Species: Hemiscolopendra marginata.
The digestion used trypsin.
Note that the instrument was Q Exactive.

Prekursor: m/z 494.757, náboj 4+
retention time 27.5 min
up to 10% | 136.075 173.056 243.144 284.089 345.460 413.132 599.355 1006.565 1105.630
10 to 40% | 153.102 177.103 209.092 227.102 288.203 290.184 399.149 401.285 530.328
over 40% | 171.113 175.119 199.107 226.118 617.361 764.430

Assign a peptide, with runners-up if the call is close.
TPEGDENKVNKFSEILR, probability 99%

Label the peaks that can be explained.
171.11: a2+, 173.06: int GD, 175.12: y1+, 199.11: b2+, 209.09: int PE-H2O, 227.10: int PE, 243.14: int NK, 288.20: y2+, 399.15: int PEGD, 401.29: y3+, 530.33: y4+, 599.36: y5-H2O+, 617.36: y5+, 764.43: y6+, 1006.57: y8+, 1105.63: y9+

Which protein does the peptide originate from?
Venom protein (A0A646QEW7), residues 145 to 161.